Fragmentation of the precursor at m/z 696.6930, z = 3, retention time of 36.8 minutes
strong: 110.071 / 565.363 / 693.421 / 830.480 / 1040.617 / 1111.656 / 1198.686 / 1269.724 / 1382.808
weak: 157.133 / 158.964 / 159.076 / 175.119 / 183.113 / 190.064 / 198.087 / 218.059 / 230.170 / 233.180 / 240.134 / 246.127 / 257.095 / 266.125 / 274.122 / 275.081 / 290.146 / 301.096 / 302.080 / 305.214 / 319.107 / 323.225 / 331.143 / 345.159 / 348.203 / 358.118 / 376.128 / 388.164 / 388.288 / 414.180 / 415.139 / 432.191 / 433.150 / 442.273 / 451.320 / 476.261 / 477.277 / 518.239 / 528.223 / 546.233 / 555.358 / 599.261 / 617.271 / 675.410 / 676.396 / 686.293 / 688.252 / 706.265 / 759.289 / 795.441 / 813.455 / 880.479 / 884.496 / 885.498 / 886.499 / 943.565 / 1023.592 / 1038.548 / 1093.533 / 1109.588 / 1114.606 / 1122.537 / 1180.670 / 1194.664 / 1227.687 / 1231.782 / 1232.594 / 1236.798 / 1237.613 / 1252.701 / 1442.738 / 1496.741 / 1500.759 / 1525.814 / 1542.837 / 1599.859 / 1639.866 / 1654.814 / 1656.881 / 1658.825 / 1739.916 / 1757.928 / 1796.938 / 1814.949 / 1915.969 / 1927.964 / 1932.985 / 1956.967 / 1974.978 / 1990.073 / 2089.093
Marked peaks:
y1+ +K[TMTpro]	451.32
y2+ +N	565.36
y3+ +Q	693.42
y4+ +H	830.48
y5+ +L	943.57
y6+ +P	1040.62
y7+ +A	1111.66
y8+ +S	1198.69
y9+ +A	1269.72
y10+ +L	1382.81
y11+ +C[Carbamidomethyl]	1542.84
y12+ +G	1599.86
y13+ +G	1656.88
y14+ +T	1757.93
y15+ +G	1814.95
y16+ +C[Carbamidomethyl]	1974.98
b2+ +IC[Carbamidomethyl]	274.12
b3+ +G	331.14
b4+ +T	432.19
b6+ +GG	546.23
b7+ +C[Carbamidomethyl]	706.27
y3-H2O+	675.41
y3-NH3+	676.40
y4-NH3+	813.46
y6-NH3+	1023.59
y8-H2O+	1180.67
y9-NH3+	1252.70
y11-NH3+	1525.81
y13-NH3+	1639.87
y14-H2O+	1739.92
y15-H2O+	1796.94
y16-H2O+	1956.97
b4-H2O+	414.18
b6-H2O+	528.22
b7-H2O+	688.25
a2+	246.13
a6+	518.24
internal GT	159.08
internal C[Carbamidomethyl]G-CO	190.06
internal C[Carbamidomethyl]G	218.06
internal HQ	266.13
internal GGC[Carbamidomethyl]	275.08
internal C[Carbamidomethyl]GT-H2O	301.10
internal C[Carbamidomethyl]GT	319.11
internal C[Carbamidomethyl]LA	345.16
internal PLH	348.20
internal C[Carbamidomethyl]GTG	376.13
internal GGC[Carbamidomethyl]L	388.16
internal PLHQ	476.26
imm. H	110.07
whole tag	305.21
Possible identities:
  IC[Carbamidomethyl]GTGGC[Carbamidomethyl]LASAPLHQNK[TMTpro] 0.99
Mods: carbamidomethylation on C2, carbamidomethylation on C7 and a TMTpro tag on K17 | Molecular formula: C81[13C]7H147N25[15N]2O27S2 | Theoretical neutral mass: 2087.0577 Da | Precursor mass error: -0.2 ppm | Matched intensity: 71% | Cleavages seen: 16 of 16 | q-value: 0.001 | Organism: Rattus norvegicus | Stretches of unproven order: none

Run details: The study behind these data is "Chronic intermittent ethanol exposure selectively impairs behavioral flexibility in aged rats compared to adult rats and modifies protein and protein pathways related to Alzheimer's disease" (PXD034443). Source organism: Rattus norvegicus. Conditions of this sample: material: hippocampus; time: young adult (8 weeks old at start); tmt mix: ethanol gavage and water gavage rats; fraction: 24. The sample was digested using trypsin. Analysis was carried out on Q Exactive HF.